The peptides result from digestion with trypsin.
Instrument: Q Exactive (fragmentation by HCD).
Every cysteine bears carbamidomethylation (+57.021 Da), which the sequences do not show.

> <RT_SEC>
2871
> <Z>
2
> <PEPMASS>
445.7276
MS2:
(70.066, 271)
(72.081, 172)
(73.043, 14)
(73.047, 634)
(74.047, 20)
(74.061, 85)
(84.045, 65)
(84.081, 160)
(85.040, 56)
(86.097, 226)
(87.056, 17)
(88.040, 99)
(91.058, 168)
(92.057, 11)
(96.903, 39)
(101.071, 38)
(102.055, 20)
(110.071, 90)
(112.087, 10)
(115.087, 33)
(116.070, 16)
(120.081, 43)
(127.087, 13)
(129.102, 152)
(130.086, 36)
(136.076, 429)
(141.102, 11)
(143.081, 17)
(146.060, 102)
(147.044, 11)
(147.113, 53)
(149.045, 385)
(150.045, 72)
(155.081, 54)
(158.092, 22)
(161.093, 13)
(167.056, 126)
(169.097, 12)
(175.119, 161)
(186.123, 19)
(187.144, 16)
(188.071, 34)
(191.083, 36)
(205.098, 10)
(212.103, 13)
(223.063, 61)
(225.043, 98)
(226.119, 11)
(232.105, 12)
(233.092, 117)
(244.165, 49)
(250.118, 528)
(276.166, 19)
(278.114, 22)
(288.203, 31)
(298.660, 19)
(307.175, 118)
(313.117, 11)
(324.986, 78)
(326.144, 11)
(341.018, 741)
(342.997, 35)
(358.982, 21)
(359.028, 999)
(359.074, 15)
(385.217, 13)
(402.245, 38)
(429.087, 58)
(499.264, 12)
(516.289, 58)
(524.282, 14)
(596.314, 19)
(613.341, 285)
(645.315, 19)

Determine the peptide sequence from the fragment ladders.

The precursor at m/z 445.7276 with charge 2+ has a neutral mass of 889.441 Da.

For the y series, read from the C-terminus and start from water plus a proton (19.018):
y1 175.119: +156.101 = R
y2 288.203: +113.084 = L/I
y3 402.245: +114.042 = N
y4 516.289: +114.044 = N
y5 613.341: +97.052 = P
Final y -> MH+: 277.11 = a mass that would fit N + Y

Partial sequence: [gap 277.11]PNNLR. I and L are not distinguished.

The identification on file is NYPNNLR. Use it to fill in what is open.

Gap 277.11 -> NY (277.106)
Whole peptide: calculated 889.441 Da, measured 889.441.

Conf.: 99%
Peak assignments:
70.07 → Imm-P
86.10 → Imm-L/I
87.06 → a(1)
112.09 → Imm-R-NH3
136.08 → Imm-Y
158.09 → y(1)-NH3
175.12 → y(1)
250.12 → a(2)
278.11 → b(2)
288.20 → y(2)
298.66 → y(5)-NH3(2+)
307.18 → y(5)(2+)
326.14 → int(PNN)
385.22 → y(3)-NH3
402.25 → y(3)
499.26 → y(4)-NH3
516.29 → y(4)
596.31 → y(5)-NH3
613.34 → y(5)